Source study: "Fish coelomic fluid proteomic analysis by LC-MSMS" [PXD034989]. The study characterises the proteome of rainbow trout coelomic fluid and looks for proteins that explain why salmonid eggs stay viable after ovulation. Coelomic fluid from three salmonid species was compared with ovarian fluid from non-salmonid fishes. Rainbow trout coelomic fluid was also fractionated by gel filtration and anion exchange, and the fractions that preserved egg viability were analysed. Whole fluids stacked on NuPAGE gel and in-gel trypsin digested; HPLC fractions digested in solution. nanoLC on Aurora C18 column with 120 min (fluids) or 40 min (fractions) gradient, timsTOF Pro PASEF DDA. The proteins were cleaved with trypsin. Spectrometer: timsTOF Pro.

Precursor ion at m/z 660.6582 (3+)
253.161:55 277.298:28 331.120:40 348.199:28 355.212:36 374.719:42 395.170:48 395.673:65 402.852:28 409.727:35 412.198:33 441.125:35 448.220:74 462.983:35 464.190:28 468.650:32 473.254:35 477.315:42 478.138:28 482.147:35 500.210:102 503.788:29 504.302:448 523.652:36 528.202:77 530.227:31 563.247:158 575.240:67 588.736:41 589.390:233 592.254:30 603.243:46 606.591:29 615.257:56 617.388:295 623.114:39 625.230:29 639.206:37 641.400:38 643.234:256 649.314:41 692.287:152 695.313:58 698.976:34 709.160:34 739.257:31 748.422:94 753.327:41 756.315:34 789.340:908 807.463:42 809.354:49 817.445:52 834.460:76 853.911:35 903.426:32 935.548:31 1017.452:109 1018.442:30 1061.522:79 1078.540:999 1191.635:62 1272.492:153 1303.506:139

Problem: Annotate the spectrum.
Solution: 448.220 is y3 +WDK | 563.247 is y4 +D | 692.287 is y5 +E | 789.340 is y6 +P | 395.170 is y6(2+) | 1017.452 is y8 +DI | 504.302 is b4 | 617.388 is b5 +L | 748.422 is b6 +M | 374.719 is b6(2+) | 1078.540 is b9 +SQD | 1191.635 is b10 +I | 253.161 is b2-NH3 | 817.445 is b7-H2O | 409.727 is b7-NH3(2+) | 473.254 is b8-H2O(2+) | 1061.522 is b9-NH3 | 589.390 is a5 | 643.234 is internal PEDWD

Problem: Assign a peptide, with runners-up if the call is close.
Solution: LRPHLMSQDIPEDWDK
Confidence: 0.99

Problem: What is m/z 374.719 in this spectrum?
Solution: m/z 374.719 = b6(2+); the first 6 residues (LRPHLM), charge 2+.

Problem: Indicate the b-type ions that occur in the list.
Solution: b4, b5, b6, b9 and b10.